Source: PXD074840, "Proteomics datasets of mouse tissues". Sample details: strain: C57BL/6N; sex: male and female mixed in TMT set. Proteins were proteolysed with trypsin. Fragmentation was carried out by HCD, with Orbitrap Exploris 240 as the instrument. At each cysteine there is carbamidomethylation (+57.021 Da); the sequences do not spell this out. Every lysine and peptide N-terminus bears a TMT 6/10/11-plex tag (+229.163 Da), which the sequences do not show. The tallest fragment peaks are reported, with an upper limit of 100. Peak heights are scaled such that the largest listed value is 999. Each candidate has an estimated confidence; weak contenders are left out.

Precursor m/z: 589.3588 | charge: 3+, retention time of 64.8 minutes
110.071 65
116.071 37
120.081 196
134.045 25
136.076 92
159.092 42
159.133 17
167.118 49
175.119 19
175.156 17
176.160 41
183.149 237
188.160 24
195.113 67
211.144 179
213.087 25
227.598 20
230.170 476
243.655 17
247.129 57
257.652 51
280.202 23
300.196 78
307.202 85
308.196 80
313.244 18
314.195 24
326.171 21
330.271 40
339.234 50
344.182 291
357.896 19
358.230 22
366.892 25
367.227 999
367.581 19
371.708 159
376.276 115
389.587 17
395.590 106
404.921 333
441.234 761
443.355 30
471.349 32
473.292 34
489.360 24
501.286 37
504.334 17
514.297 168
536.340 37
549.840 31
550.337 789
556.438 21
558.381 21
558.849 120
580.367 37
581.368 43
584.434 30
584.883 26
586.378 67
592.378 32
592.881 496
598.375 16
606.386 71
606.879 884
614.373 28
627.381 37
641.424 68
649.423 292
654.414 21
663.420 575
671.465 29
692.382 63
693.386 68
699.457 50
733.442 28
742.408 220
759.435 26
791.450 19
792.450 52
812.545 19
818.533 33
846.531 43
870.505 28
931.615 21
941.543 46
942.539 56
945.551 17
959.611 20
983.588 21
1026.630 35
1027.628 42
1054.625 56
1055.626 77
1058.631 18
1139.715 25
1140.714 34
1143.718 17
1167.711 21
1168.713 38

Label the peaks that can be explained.
134.045 y1 | 247.129 y2 | 344.182 y3 | 441.234 y4 | 367.227 b1 | 514.297 b2 | 257.652 b2(2+) | 627.381 b3 | 314.195 b3(2+) | 742.408 b4 | 371.708 b4(2+) | 550.337 b5(2+) | 606.879 b6(2+) | 663.420 b7(2+) | 326.171 y3-H2O | 654.414 b7-H2O(2+) | 339.234 a1 | 167.118 int. PP-CO | 183.149 int. LP-CO | 195.113 int. PP | 211.144 int. LP | 308.196 int. LPP | 443.355 int. KL-CO | 471.349 int. KL | 473.292 int. DK | 584.434 int. KLL | 586.378 int. IDK | 699.457 int. IDKL | 733.442 int. FIDK | 110.071 imm H | 120.081 imm F | 230.170 whole tag

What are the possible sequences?
HFIDKLLPPID (very strong, 99%)

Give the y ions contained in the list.
y1, y2, y3 and y4.

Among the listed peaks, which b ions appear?
b1, b2, b3, b4, b5, b6 and b7.